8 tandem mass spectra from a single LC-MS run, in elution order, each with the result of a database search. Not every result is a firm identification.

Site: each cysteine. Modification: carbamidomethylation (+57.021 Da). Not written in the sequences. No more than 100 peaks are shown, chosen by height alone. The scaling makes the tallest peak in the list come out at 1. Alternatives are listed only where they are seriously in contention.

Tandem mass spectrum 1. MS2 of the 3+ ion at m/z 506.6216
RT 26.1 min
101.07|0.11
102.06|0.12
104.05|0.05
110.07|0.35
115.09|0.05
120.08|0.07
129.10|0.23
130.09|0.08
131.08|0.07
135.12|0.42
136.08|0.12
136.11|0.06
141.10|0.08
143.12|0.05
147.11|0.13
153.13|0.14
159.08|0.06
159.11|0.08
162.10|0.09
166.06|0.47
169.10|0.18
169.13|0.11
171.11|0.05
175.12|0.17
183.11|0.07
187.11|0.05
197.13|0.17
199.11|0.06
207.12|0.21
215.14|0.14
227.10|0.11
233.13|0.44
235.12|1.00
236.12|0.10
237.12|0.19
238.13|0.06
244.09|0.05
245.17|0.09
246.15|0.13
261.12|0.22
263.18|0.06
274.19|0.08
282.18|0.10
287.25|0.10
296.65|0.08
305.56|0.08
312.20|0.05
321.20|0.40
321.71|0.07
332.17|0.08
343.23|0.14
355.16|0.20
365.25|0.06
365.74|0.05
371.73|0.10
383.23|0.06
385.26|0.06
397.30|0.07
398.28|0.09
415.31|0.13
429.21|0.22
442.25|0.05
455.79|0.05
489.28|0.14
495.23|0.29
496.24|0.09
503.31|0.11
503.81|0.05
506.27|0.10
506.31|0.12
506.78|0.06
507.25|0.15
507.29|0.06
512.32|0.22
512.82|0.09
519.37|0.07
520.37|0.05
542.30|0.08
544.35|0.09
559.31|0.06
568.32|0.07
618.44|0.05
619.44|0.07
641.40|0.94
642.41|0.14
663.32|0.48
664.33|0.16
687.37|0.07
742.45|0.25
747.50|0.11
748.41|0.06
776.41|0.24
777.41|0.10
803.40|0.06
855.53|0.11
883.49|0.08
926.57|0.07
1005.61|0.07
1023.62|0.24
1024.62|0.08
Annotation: 101.07 = imm Q | 102.06 = imm E | 110.07 = imm H | 135.12 = y1-18 | 136.08 = imm Y | 136.11 = y1-17 | 141.10 = PA-28 internal | 153.13 = y1 | 169.10 = PA internal | 171.11 = TP-28 internal | 197.13 = LT-18 internal | 199.11 = TP internal | 207.12 = a2 | 215.14 = LT internal | 227.10 = PE internal | 233.13 = PY-28 internal | 235.12 = b2 | 236.12 = b2 13C | 261.12 = PY internal | 263.18 = QK[Label:13C(6)] internal | 282.18 = PAL internal | 287.25 = y2 | 296.65 = b5(2+) | 312.20 = y5-18(2+) | 321.20 = y5(2+) | 321.71 = y5(2+) 13C | 355.16 = PEQ internal | 371.73 = y6(2+) | 383.23 = PALT internal | 397.30 = y3-18 | 398.28 = y3-17 | 415.31 = y3 | 429.21 = PYPA internal | 489.28 = PEQK[Label:13C(6)] internal | 495.23 = b4 | 496.24 = b4 13C | 503.31 = y9-18(2+) | 503.81 = y9-18(2+) 13C | 512.32 = y9(2+) | 512.82 = y9(2+) 13C | 542.30 = PYPAL internal | 544.35 = y4 | 641.40 = y5 | 642.41 = y5 13C | 663.32 = b6 | 664.33 = b6 13C | 742.45 = y6 | 748.41 = a7 | 776.41 = b7 | 777.41 = b7 13C | 855.53 = y7 | 926.57 = y8 | 1005.61 = y9-18 | 1023.62 = y9 | 1024.62 = y9 13C
Candidate sequences: {"PHPYPALTPEQK[Label:13C(6)]K[Label:13C(6)]": 0.99}
Precursor neutral mass: 1516.843 Da

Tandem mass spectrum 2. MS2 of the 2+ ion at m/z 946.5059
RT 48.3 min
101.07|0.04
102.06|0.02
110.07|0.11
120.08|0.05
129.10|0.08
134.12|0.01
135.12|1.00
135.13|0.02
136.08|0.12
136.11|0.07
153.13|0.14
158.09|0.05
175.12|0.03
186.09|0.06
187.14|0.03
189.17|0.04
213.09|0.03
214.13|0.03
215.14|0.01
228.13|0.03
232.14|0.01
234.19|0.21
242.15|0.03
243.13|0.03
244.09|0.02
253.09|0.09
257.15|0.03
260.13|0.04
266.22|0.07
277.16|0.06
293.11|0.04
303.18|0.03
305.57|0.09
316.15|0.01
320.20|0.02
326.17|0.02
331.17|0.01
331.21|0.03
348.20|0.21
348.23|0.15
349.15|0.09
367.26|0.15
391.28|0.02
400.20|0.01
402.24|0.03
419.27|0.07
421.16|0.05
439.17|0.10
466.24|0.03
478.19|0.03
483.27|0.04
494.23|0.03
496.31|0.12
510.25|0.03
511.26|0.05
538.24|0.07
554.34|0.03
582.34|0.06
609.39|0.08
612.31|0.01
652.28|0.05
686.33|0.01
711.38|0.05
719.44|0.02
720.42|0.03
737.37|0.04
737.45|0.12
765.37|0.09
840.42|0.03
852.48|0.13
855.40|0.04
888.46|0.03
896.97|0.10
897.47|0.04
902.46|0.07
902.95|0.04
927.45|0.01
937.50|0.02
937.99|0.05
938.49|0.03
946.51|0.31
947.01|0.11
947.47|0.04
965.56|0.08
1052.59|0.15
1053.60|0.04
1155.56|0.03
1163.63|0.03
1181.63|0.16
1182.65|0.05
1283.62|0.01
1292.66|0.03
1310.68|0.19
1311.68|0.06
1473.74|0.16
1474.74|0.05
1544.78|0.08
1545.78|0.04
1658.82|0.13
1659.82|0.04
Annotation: 101.07 = imm Q | 102.06 = imm E | 135.12 = y1-18 | 136.08 = imm Y | 136.11 = y1-17 | 153.13 = y1 | 158.09 = NA-28 internal | 186.09 = NA internal | 187.14 = TL-28 internal | 215.14 = TL internal | 234.19 = b2 | 242.15 = QL internal | 243.13 = LE internal | 244.09 = DQ internal | 266.22 = y2 | 293.11 = YE internal | 316.15 = SLD internal | 320.20 = K[Label:13C(6)]NA internal | 331.21 = b3-17 | 348.23 = b3 | 349.15 = NAY internal | 367.26 = y3 | 391.28 = a4 | 402.24 = b4-17 | 419.27 = b4 | 478.19 = NAYE internal | 483.27 = K[Label:13C(6)]NAY internal | 496.31 = y4 | 554.34 = a5 | 582.34 = b5 | 609.39 = y5 | 711.38 = b6 | 719.44 = y6-18 | 720.42 = y6-17 | 737.37 = y12(2+) | 737.45 = y6 | 840.42 = b7 | 852.48 = y7 | 888.46 = y15-17(2+) | 896.97 = y15(2+) | 897.47 = y15(2+) 13C | 927.45 = b8 | 937.50 = p-18(2+) | 937.99 = p-17(2+) | 938.49 = p-17(2+) 13C | 965.56 = y8 | 1052.59 = y9 | 1053.60 = y9 13C | 1155.56 = b10 | 1163.63 = y10-18 | 1181.63 = y10 | 1182.65 = y10 13C | 1283.62 = b11 | 1292.66 = y11-18 | 1310.68 = y11 | 1311.68 = y11 13C | 1473.74 = y12 | 1474.74 = y12 13C | 1544.78 = y13 | 1545.78 = y13 13C | 1658.82 = y14 | 1659.82 = y14 13C
Candidate sequences: {"VK[Label:13C(6)]NAYEESLDQLETLK[Label:13C(6)]": 0.99}
Precursor neutral mass: 1890.997 Da

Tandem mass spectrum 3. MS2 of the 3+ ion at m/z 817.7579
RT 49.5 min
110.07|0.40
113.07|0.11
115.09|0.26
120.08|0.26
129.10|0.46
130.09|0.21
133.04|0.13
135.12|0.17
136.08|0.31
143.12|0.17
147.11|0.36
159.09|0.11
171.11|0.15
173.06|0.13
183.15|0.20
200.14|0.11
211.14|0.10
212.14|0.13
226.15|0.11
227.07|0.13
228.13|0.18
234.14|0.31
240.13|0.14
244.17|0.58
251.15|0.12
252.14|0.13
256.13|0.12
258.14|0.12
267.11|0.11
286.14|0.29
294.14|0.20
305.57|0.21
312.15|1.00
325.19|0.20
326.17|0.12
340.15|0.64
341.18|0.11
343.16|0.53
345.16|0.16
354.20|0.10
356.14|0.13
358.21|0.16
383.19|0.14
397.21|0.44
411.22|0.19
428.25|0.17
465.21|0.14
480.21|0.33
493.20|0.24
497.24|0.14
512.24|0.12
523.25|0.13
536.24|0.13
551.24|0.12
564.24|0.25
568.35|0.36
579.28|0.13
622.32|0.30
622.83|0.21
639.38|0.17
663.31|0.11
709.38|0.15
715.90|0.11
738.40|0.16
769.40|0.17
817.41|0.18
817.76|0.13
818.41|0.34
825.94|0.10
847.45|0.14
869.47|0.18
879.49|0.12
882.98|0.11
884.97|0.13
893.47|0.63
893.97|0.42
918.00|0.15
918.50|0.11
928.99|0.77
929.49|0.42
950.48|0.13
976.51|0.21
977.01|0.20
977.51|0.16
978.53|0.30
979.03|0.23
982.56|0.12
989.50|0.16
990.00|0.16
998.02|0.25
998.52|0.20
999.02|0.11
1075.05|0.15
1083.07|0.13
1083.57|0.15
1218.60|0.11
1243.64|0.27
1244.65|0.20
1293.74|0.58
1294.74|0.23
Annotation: 110.07 = imm H | 129.10 = y1-18 | 130.09 = y1-17 | 133.04 = imm C(cam) | 136.08 = imm Y | 147.11 = y1 | 173.06 = b2 | 228.13 = GLG internal | 234.14 = y2 | 258.14 = a3 | 286.14 = b3 | 326.17 = PDL internal | 343.16 = b4 | 345.16 = LCA internal | 397.21 = y3 | 512.24 = y4 | 622.32 = y10(2+) | 622.83 = y10(2+) 13C | 738.40 = y6 | 847.45 = b15-18(2+) | 950.48 = y8 | 1243.64 = y10 | 1244.65 = y10 13C
Candidate sequences: {"DGLGLCALIHRHRPDLIDYSK as its M+2 isotope": 0.90}
Precursor neutral mass: 2450.252 Da (M+2 peak)

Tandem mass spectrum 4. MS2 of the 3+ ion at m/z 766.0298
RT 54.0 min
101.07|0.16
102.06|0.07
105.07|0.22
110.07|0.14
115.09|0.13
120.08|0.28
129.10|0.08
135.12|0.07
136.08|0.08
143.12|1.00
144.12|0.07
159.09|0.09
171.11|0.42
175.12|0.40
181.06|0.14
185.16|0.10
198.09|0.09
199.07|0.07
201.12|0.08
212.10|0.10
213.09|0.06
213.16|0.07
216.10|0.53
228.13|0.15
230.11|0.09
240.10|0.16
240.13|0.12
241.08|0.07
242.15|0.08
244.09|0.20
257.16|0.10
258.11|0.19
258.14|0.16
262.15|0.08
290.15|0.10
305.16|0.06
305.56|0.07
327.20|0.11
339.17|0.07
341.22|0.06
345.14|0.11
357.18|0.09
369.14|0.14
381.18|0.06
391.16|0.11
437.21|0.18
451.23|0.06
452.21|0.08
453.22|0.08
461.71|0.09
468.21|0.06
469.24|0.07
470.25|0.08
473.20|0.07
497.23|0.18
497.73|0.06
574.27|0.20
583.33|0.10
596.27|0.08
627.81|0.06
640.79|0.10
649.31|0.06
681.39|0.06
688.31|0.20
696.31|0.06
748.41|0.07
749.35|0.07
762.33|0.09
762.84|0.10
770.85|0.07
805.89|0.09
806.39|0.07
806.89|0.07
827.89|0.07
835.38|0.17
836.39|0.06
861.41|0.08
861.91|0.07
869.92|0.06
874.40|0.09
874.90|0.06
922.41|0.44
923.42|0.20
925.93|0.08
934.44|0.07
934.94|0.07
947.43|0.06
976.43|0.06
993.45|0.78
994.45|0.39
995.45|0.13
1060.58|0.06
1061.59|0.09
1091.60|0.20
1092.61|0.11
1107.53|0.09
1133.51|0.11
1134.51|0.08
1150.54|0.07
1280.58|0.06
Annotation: 101.07 = imm Q | 102.06 = imm E | 110.07 = imm H | 120.08 = imm F | 143.12 = a2 | 144.12 = a2 13C | 171.11 = b2 | 175.12 = y1 | 198.09 = SQ-18 internal | 201.12 = LS internal | 216.10 = SQ internal | 228.13 = LN internal | 230.11 = QE-28 internal | 240.10 = QE-18 internal | 240.13 = b3-18 | 242.15 = QL internal | 244.09 = NE internal | 258.11 = QE internal | 258.14 = b3 | 290.15 = y2 | 305.16 = FR[Deamidated] internal | 339.17 = LNE-18 internal | 345.14 = SQE internal | 357.18 = LNE internal | 391.16 = NEF internal | 437.21 = y3 | 461.71 = y7(2+) | 473.20 = SQEQ internal | 497.23 = y8(2+) | 497.73 = y8(2+) 13C | 574.27 = y4 | 640.79 = y10-17(2+) | 649.31 = y10(2+) | 688.31 = y5 | 762.33 = y12-17(2+) | 762.84 = y12-17(2+) 13C | 770.85 = y12(2+) | 835.38 = y6 | 836.39 = y6 13C | 922.41 = y7 | 923.42 = y7 13C | 947.43 = y15-17(2+) | 976.43 = y8-17 | 993.45 = y8 | 994.45 = y8 13C | 995.45 = y8 13C2 | 1133.51 = y9-17 | 1134.51 = y9-17 13C | 1150.54 = y9 | 1280.58 = y10-17
Candidate sequences: {"GLSQEQLNEFR[Deamidated]ASFNHFDR": 0.90}
Precursor neutral mass: 2295.068 Da

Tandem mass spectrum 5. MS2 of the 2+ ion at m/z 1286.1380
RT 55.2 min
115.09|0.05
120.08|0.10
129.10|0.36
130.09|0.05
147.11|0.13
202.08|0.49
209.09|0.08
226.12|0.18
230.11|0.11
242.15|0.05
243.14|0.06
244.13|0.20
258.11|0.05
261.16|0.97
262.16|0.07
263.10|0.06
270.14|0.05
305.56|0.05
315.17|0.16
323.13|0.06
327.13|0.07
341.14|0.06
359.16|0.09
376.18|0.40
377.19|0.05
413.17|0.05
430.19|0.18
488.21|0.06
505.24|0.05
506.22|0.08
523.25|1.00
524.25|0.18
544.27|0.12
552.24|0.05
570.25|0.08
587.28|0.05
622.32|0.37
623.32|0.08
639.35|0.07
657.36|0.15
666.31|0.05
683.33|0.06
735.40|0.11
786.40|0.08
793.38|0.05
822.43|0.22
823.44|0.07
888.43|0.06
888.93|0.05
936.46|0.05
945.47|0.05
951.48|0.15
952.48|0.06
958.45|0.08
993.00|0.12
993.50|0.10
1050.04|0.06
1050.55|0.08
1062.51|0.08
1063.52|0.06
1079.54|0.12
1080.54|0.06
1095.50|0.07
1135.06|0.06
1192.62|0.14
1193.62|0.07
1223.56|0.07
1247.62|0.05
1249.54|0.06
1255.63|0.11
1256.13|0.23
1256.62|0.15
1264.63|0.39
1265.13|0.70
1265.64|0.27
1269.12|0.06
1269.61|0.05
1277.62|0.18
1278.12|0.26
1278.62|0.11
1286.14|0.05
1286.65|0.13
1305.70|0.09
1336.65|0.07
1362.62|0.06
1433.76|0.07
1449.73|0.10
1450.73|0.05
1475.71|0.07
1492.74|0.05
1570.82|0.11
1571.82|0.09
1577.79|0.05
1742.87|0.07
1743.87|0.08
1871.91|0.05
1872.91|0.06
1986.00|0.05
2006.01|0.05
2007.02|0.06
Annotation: 120.08 = imm F | 129.10 = y1-18 | 130.09 = y1-17 | 147.11 = y1 | 202.08 = b2 | 230.11 = QE-28 internal | 242.15 = QL internal | 243.14 = y2-18 | 244.13 = y2-17 | 258.11 = QE internal | 261.16 = y2 | 262.16 = y2 13C | 263.10 = FD internal | 315.17 = b3 | 359.16 = y3-17 | 376.18 = y3 | 377.19 = y3 13C | 413.17 = b4-17 | 430.19 = b4 | 505.24 = y4-18 | 506.22 = y4-17 | 523.25 = y4 | 524.25 = y4 13C | 570.25 = b5-17 | 587.28 = b5 | 622.32 = y5 | 623.32 = y5 13C | 683.33 = b6-17 | 735.40 = y6 | 822.43 = y7 | 823.44 = y7 13C | 936.46 = y16(2+) | 951.48 = y8 | 952.48 = y8 13C | 993.00 = y17(2+) | 993.50 = y17(2+) 13C | 1062.51 = y9-17 | 1063.52 = y9-17 13C | 1079.54 = y9 | 1080.54 = y9 13C | 1192.62 = y10 | 1193.62 = y10 13C | 1249.54 = b11-17 | 1277.62 = p-17(2+) | 1278.12 = p-17(2+) 13C | 1278.62 = p-17(2+) 13C2 | 1286.14 = p(2+) | 1286.65 = p(2+) 13C | 1305.70 = y11 | 1362.62 = b12-17 | 1433.76 = y12 | 1475.71 = b13-17 | 1492.74 = b13 | 1570.82 = y13 | 1571.82 = y13 13C | 1742.87 = y15 | 1743.87 = y15 13C | 1871.91 = y16 | 1872.91 = y16 13C
Candidate sequences: {"SNIDR[Deamidated]LEGDHQLLQESLVFDNK": 0.90}
Precursor neutral mass: 2570.261 Da

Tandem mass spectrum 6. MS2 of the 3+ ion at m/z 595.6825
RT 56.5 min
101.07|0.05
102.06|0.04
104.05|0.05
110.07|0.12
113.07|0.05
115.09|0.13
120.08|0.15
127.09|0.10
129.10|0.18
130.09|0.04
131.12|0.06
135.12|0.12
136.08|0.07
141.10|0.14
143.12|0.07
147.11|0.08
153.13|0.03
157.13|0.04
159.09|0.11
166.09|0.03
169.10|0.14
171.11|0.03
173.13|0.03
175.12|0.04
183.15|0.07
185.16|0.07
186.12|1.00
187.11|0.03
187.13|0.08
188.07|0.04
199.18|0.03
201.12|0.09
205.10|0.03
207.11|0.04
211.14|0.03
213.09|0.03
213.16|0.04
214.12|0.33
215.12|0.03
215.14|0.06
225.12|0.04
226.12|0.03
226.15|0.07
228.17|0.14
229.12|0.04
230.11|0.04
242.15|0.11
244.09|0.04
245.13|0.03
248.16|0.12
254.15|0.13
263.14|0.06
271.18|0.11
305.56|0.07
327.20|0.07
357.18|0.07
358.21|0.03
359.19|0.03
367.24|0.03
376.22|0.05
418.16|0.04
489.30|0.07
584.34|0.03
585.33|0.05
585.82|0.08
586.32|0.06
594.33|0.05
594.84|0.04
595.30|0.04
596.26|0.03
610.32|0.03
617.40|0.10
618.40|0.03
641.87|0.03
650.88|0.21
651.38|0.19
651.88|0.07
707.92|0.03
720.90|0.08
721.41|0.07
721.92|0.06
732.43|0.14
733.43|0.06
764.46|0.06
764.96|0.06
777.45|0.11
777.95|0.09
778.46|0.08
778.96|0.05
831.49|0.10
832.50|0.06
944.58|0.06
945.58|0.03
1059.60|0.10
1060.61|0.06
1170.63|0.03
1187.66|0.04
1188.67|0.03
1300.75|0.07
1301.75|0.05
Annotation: 101.07 = imm Q | 129.10 = y1-18 | 130.09 = y1-17 | 147.11 = y1 | 186.12 = a2 | 187.13 = a2 13C | 214.12 = b2 | 215.12 = b2 13C | 248.16 = y2 | 327.20 = b3 | 358.21 = y3-18 | 359.19 = y3-17 | 376.22 = y3 | 489.30 = y4 | 585.82 = y10-18(2+) | 586.32 = y10-18(2+) 13C | 617.40 = y5 | 618.40 = y5 13C | 720.90 = y12-17(2+) | 721.41 = y12-17(2+) 13C | 732.43 = y6 | 733.43 = y6 13C | 777.45 = y13-17(2+) | 777.95 = y13-17(2+) 13C | 778.46 = y13-17(2+) 13C2 | 778.96 = y13-17(2+) 13C3 | 831.49 = y7 | 832.50 = y7 13C | 944.58 = y8 | 945.58 = y8 13C | 1059.60 = y9 | 1060.61 = y9 13C | 1170.63 = y10-18
Candidate sequences: {"NVLRLQ[Deamidated]DLVDKLQTK as its M+1 isotope": 0.35, "NVLRLQDLVDKLQTK as its M+2 isotope": 0.30, "N[Deamidated]VLRLQDLVDKLQTK as its M+1 isotope": 0.20}
A deamidated peptide is hard to tell from a heavier isotope of the unmodified one.
Precursor neutral mass: 1784.026 Da (M+1 peak)

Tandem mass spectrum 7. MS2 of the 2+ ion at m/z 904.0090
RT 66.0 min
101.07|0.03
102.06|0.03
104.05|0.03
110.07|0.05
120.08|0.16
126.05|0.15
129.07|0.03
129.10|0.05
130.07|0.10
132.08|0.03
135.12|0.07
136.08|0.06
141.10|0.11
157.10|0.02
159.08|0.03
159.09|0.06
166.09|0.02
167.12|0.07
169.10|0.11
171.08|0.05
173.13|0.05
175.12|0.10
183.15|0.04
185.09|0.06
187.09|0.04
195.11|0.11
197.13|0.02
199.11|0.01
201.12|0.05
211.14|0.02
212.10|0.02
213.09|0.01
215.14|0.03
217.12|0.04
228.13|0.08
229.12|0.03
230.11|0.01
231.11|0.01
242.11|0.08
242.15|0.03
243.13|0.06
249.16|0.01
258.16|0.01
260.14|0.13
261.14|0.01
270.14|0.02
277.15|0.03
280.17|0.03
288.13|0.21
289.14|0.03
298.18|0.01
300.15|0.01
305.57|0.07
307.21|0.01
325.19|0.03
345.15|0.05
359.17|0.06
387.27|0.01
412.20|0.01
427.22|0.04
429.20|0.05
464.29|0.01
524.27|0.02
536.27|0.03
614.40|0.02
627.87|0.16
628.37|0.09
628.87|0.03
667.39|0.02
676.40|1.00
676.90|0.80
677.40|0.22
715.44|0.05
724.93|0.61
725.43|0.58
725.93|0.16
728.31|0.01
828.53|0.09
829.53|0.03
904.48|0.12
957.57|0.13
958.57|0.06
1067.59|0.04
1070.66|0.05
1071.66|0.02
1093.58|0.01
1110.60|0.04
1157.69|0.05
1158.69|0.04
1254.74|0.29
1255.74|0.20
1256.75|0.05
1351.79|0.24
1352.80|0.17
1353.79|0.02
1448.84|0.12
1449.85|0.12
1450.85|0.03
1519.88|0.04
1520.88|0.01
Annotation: 102.06 = imm E | 141.10 = AP-28 internal | 157.10 = PS-28 internal | 159.09 = imm W | 167.12 = PP-28 internal | 169.10 = AP internal | 173.13 = SI-28 internal | 175.12 = y1 | 185.09 = PS internal | 195.11 = PP internal | 197.13 = LT-18 internal | 201.12 = SI internal | 215.14 = LT internal | 228.13 = NL internal | 243.13 = IE internal | 260.14 = a2 | 261.14 = a2 13C | 280.17 = PSI-18 internal | 288.13 = b2 | 289.14 = b2 13C | 298.18 = PSI internal | 359.17 = b3 | 387.27 = y3 | 427.22 = PSIE internal | 524.27 = PPSIE internal | 614.40 = y5 | 627.87 = y11(2+) | 628.37 = y11(2+) 13C | 628.87 = y11(2+) 13C2 | 667.39 = y12-18(2+) | 676.40 = y12(2+) | 676.90 = y12(2+) 13C | 677.40 = y12(2+) 13C2 | 715.44 = y6 | 724.93 = y13(2+) | 725.43 = y13(2+) 13C | 725.93 = y13(2+) 13C2 | 828.53 = y7 | 829.53 = y7 13C | 957.57 = y8 | 958.57 = y8 13C | 1070.66 = y9 | 1071.66 = y9 13C | 1157.69 = y10 | 1158.69 = y10 13C | 1254.74 = y11 | 1255.74 = y11 13C | 1256.75 = y11 13C2 | 1351.79 = y12 | 1352.80 = y12 13C | 1353.79 = y12 13C2 | 1448.84 = y13 | 1449.85 = y13 13C | 1450.85 = y13 13C2 | 1519.88 = y14 | 1520.88 = y14 13C
Candidate sequences: {"TWAPPPSIELTNLLVR": 0.99}
Precursor neutral mass: 1806.003 Da; Specificity: one end was not made by the enzyme

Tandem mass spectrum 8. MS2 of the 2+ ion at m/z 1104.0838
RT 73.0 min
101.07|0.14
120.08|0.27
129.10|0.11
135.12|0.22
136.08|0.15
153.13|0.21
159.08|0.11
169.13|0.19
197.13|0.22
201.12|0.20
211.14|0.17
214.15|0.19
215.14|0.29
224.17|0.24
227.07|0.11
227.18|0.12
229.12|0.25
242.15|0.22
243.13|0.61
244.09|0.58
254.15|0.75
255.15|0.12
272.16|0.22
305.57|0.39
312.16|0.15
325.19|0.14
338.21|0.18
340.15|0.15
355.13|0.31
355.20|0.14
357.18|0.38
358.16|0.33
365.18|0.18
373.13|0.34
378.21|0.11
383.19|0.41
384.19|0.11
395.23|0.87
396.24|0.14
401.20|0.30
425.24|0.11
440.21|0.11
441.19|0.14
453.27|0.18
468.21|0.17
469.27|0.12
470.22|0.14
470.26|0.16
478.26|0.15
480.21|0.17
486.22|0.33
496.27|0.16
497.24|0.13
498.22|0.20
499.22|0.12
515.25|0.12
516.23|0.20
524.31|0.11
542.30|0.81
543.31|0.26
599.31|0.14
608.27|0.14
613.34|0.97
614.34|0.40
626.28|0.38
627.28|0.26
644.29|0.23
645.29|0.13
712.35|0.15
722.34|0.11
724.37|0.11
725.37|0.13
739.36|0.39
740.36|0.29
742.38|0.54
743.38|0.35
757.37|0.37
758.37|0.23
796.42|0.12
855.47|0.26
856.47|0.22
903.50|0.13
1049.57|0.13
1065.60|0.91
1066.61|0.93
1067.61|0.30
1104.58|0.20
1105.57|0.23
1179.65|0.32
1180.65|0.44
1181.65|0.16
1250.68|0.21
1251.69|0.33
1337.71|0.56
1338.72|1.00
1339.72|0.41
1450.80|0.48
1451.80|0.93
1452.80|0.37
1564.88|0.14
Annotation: 101.07 = imm Q | 120.08 = imm F | 135.12 = y1-18 | 153.13 = y1 | 159.08 = b2 | 197.13 = TL-18 internal | 201.12 = IS internal | 211.14 = PL internal | 214.15 = QI-28 internal | 215.14 = TL internal | 224.17 = y2 | 227.18 = II internal | 242.15 = QI internal | 243.13 = LE internal | 244.09 = DQ internal | 254.15 = b3-18 | 255.15 = b3-18 13C | 272.16 = b3 | 325.19 = NPL internal | 338.21 = y3 | 340.15 = LED-18 internal | 355.13 = EDQ-18 internal | 357.18 = DQI internal | 358.16 = LED internal | 373.13 = EDQ internal | 378.21 = y4-17 | 383.19 = b4-18 | 384.19 = b4-18 13C | 395.23 = y4 | 396.24 = y4 13C | 401.20 = b4 | 453.27 = PLLE internal | 470.26 = DQII internal | 486.22 = LEDQ internal | 498.22 = b5-18 | 499.22 = b5-18 13C | 516.23 = b5 | 524.31 = PLLEA internal | 542.30 = y5 | 543.31 = y5 13C | 613.34 = y6 | 614.34 = y6 13C | 626.28 = b6-18 | 627.28 = b6-18 13C | 644.29 = b6 | 645.29 = b6 13C | 724.37 = y7-18 | 739.36 = b7-18 | 740.36 = b7-18 13C | 742.38 = y7 | 743.38 = y7 13C | 757.37 = b7 | 758.37 = b7 13C | 855.47 = y8 | 856.47 = y8 13C | 1065.60 = y10 | 1066.61 = y10 13C | 1067.61 = y10 13C2 | 1179.65 = y11 | 1180.65 = y11 13C | 1181.65 = y11 13C2 | 1250.68 = y12 | 1337.71 = y13 | 1450.80 = y14
Candidate sequences: {"GTLEDQIISANPLLEAFGNAK[Label:13C(6)]": 0.99}
Precursor neutral mass: 2206.153 Da

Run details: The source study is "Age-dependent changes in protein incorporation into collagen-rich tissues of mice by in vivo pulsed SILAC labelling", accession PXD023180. The origin of the sample is Mus musculus. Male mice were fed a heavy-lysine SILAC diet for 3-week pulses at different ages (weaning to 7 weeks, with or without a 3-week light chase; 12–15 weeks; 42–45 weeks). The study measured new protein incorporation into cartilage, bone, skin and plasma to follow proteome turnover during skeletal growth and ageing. Recorded for this sample: treatment: pulsed SILAC heavy lysine diet. Protein cleavage by trypsin. The experiment used HCD for fragmentation.